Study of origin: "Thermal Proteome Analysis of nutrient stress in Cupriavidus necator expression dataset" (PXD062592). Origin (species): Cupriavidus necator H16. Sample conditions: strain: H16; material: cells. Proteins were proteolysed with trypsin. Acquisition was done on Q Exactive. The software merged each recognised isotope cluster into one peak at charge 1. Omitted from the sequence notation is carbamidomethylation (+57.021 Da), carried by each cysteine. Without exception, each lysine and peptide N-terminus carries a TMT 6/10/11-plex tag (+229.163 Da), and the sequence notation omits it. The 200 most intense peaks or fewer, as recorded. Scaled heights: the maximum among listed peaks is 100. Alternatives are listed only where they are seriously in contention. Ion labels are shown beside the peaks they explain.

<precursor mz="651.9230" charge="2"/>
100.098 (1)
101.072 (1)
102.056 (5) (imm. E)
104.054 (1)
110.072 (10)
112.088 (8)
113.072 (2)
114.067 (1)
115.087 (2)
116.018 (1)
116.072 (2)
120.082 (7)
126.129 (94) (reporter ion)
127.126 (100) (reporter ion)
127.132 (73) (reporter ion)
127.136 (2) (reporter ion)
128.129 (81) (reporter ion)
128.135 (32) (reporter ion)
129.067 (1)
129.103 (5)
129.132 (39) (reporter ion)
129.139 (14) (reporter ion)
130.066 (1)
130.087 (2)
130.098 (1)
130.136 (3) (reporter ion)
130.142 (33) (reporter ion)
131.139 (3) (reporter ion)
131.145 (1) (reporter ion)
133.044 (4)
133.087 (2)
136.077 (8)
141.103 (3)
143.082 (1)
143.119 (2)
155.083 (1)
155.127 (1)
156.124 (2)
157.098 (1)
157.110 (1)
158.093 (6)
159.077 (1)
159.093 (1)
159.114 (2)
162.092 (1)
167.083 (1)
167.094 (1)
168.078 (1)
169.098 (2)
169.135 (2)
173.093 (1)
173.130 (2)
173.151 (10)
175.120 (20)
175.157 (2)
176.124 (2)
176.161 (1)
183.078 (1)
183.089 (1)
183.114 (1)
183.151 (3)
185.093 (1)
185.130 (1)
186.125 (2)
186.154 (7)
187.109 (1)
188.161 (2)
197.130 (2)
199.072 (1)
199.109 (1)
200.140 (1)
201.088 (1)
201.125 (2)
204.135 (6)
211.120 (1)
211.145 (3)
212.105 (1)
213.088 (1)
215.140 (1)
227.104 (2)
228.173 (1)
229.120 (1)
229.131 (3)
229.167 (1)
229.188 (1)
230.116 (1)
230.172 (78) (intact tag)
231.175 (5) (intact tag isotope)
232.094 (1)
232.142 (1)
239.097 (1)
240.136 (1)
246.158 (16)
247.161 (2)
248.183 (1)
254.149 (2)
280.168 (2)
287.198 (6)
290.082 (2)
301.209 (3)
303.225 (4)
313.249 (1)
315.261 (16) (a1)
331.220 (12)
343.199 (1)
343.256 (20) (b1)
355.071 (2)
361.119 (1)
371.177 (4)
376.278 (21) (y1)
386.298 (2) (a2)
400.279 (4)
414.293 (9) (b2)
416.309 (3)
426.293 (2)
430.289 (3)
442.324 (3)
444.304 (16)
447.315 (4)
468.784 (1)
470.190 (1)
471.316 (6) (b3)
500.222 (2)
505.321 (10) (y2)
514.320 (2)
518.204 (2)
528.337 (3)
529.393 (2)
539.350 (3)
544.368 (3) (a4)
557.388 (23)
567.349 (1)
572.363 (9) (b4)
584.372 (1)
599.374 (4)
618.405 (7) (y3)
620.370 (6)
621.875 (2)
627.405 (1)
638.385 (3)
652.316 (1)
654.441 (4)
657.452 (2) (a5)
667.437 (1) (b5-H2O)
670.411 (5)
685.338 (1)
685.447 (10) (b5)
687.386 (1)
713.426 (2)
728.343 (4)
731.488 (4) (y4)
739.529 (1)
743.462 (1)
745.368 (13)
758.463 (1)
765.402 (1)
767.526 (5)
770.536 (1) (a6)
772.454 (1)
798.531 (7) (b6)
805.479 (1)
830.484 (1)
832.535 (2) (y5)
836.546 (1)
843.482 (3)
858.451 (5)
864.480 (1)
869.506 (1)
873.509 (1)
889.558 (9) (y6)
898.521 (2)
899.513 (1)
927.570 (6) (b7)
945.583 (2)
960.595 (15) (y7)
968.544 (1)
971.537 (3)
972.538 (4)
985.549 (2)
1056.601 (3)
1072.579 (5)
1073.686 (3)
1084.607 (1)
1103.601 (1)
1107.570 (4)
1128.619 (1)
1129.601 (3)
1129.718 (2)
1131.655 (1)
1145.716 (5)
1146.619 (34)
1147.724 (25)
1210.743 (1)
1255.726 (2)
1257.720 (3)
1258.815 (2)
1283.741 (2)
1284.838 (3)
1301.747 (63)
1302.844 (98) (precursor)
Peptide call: IAGTLIEK
Probability: 99%
PTMs: only the fixed ones
Chemical formula: C54[13C]8H109N11[15N]2O16
Theoretical neutral mass: 1301.8324 Da
Matched intensity: 59%
Bond coverage: 7 of 7
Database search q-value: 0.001
From protein: Holliday junction branch migration complex subunit RuvA (ruvA, Q0KEC3)
Residues: 5-12
Measured neutral mass: 1301.831 Da
Residues the ladder does not order: none